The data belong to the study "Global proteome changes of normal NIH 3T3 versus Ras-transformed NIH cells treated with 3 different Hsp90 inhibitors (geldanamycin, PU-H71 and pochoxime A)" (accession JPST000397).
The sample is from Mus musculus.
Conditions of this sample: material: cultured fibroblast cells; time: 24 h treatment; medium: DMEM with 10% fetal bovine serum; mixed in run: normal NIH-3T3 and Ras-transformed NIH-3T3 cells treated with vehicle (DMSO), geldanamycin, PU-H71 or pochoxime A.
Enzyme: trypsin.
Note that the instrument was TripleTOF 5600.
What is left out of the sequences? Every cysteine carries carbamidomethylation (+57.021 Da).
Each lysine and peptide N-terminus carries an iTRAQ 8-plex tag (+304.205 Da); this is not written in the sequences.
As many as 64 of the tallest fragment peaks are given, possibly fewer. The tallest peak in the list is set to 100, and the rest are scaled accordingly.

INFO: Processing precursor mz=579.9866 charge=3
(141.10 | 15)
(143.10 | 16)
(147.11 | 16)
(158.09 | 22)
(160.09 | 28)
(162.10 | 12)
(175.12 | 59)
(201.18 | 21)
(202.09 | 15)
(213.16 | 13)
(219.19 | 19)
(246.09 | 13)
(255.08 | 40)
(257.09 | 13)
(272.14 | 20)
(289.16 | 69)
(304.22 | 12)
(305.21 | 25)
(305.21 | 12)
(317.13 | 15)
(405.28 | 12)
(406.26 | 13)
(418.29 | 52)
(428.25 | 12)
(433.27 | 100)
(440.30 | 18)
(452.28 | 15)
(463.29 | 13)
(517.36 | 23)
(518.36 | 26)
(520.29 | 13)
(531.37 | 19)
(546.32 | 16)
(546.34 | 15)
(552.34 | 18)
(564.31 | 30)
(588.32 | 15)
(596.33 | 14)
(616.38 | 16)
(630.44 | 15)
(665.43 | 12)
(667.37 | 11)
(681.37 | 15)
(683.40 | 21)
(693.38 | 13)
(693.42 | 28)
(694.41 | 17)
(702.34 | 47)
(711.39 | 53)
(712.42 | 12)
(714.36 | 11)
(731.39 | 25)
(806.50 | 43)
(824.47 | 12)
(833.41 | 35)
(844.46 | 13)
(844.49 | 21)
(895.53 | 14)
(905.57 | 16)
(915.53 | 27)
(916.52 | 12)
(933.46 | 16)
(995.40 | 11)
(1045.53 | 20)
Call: QFILVMNALDNR
Certainty: secure
Modified residues: only the fixed ones
Theoretical neutral mass: 1736.9550 Da
Error: -9.8 ppm
Share of listed intensity explained: 35%
Cleavages seen: 8 of 11
Order taken from the database: F2-I3, A8-D10
Explained peaks: b1 = 433.27; y2 = 289.16; y1 = 175.12; y6 = 702.34; b4 = 806.50; b3 = 693.42; y1-NH3 = 158.09; y2-NH3 = 272.14; y9 = 1045.53; a2 = 552.34; b5 = 905.57; int(MNA) = 317.13; y5 = 588.32; a1 = 405.28; a3 = 665.43